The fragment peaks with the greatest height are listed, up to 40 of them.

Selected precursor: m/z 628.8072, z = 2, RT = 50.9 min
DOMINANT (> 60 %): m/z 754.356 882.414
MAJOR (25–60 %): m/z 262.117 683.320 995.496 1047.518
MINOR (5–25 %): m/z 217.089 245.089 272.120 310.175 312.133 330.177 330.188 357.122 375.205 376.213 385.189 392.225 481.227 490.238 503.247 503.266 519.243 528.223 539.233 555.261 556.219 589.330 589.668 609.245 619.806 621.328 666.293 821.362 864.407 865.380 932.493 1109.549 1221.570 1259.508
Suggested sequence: FNLQAQMNYK
Assignment confidence: 99%
Elemental formula: C56H85N15O16S | Calculated monoisotopic mass: 1255.6019 Da | Source protein: Iron complex outermembrane recepter protein (SAMN05444388_10522, A0A1M5NIL7) | Organism: Flavobacterium johnsoniae | Observed mass: 1255.600 Da
Peak labels:
245.089  b2-NH3
262.117  b2
310.175  y2
375.205  b3
503.266  b4
555.261  y4
619.806  precursor-H2O²⁺
666.293  y5-NH3
683.320  y5
754.356  y6
865.380  y7-NH3
882.414  y7
995.496  y8
1109.549  y9

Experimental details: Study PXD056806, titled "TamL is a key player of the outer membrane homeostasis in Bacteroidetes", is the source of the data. This sample is of Flavobacterium johnsoniae origin. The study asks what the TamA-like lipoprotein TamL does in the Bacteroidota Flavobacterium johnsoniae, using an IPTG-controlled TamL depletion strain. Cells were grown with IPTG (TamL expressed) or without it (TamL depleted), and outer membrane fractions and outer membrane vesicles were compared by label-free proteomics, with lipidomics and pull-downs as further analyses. Sample conditions: medium: CYE medium. The protein sample was treated with trypsin for digestion. Measurements were performed with timsTOF Pro as the instrument.